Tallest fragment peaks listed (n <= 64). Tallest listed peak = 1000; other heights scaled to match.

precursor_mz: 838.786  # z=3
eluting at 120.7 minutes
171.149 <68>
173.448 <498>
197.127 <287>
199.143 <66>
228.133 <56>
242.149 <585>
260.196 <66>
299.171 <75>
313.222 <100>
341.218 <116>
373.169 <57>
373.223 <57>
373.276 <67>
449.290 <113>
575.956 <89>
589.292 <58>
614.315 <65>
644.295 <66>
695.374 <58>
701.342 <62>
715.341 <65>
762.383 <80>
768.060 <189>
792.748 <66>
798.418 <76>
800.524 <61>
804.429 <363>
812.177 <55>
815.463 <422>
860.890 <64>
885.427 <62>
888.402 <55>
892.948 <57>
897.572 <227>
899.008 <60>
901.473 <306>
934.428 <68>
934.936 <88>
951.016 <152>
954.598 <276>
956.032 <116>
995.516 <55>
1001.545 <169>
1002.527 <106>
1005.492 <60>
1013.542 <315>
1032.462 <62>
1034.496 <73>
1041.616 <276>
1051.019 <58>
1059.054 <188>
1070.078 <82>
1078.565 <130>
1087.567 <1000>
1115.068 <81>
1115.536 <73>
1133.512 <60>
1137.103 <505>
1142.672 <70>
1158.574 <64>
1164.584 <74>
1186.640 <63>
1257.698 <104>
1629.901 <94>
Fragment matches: {"y(2) +IK": 260.20, "y(3) +L": 373.28, "y(7)": 800.52, "y(8) +P": 897.57, "y(8)^2": 449.29, "y(9) +G": 954.60, "y(10) +S": 1041.62, "y(11) +T": 1142.67, "y(12) +D": 1257.70, "y(15) +PFK": 1629.90, "y(15)^2": 815.46, "y(17)^2 +GD": 901.47, "y(18)^2 +V": 951.02, "y(19)^2 +T": 1001.55, "y(20)^2 +D": 1059.05, "y(21)^2 +G": 1087.57, "y(22)^2 +V": 1137.10, "y(23)^2 +V": 1186.64, "b(3) +AAV": 242.15, "b(4) +V": 341.22, "b(7) +GDT": 614.32, "b(10) +VGD": 885.43, "y(21)-H2O^2": 1078.57, "b(8)-H2O": 695.37, "a(4)": 313.22, "internal VV-CO": 171.15, "internal VV": 199.14, "internal IN": 228.13, "internal VGDT": 373.17, "internal PFK": 373.22, "internal PFKDT": 589.29}
Putative IDs:
1. AAVVGDTVGDPFKDTSGPSINILIK	99%
Modifications: none
Explained intensity: 61%
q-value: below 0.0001
Neutral mass: 2513.336 Da
Order not shown by the fragments: G9-D10, P11-K13, S19-I22, I24-K25

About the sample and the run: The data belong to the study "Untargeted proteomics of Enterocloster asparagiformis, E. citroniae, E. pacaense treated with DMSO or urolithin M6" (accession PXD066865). Conditions of this sample: material: cell lysate; treatment: vehicle (DMSO); time: 4 h. Digestion of the proteins employed trypsin. Spectrometer: Orbitrap Fusion.